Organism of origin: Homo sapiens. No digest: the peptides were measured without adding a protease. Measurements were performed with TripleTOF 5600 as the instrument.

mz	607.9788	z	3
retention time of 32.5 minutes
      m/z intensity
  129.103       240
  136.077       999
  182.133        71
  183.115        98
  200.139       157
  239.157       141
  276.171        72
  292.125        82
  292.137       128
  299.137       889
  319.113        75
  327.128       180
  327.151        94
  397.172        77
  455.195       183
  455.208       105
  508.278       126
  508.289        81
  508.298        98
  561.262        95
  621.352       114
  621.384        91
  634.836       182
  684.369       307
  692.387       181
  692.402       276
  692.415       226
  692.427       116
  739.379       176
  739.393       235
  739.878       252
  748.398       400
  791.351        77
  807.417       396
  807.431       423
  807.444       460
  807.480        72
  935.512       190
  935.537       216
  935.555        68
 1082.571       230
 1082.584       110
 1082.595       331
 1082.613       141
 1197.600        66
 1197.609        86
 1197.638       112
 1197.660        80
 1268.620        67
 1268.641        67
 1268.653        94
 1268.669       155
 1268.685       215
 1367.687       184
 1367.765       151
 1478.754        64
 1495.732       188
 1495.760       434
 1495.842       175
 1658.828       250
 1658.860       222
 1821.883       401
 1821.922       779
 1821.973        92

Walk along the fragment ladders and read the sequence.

The precursor m/z of 607.9788 at charge 3+ translates to a neutral mass of 1820.915 Da.

y ladder from the C-terminus, baseline water + proton = 19.018:
y(n) 508.289: +489.271 = an unresolved gap
y(n) 621.384: +113.095 = L/I
y(n) 692.415: +71.031 = A
y(n) 807.431: +115.016 = D
y(n) 935.537: +128.106 = K
y(n) 1082.595: +147.058 = F
y(n) 1197.638: +115.043 = D
y(n) 1268.669: +71.031 = A
y(n) 1658.860: +390.191 = an unresolved gap
Interval from the last y ion to the full peptide (MH+): 163.06 = Y

b-ion ladder, read starting at the N-terminus, from a single proton (1.007):
b2 327.128: +326.121 = a gap consistent with Y + Y
b3 455.195: +128.067 = Q

From b 327.128, y 1658.860 and the neutral mass: 163.06 = Y
From b 455.195, y 1268.669 and the neutral mass: 99.07 = V

From these steps alone: YYQVADFKDAL<gap 489.271>. Mass does not tell L from I, so L stands for either.

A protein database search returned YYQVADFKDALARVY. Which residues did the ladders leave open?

489.271 Da is ARVY, whose residues add up to 489.270.
The whole peptide comes to 1820.910 Da, against 1820.915 measured.

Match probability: 0.99
Annotated peaks: {"Y immonium": 136.077, "a2": 299.137, "p": 1821.922, "y7": 807.431, "y13^2": 748.398, "y9": 1082.595, "y12^2": 684.369, "y13-NH3^2": 739.878, "y13-H2O^2": 739.393, "y6": 692.415, "y14": 1658.860, "y8": 935.537, "b12-H2O": 1367.687, "b3": 455.195, "y11^2": 634.836, "b2": 327.128, "y11": 1268.669, "y10": 1197.638, "y5": 621.384, "y4": 508.289, "int FK": 276.171, "y13-NH3": 1478.754}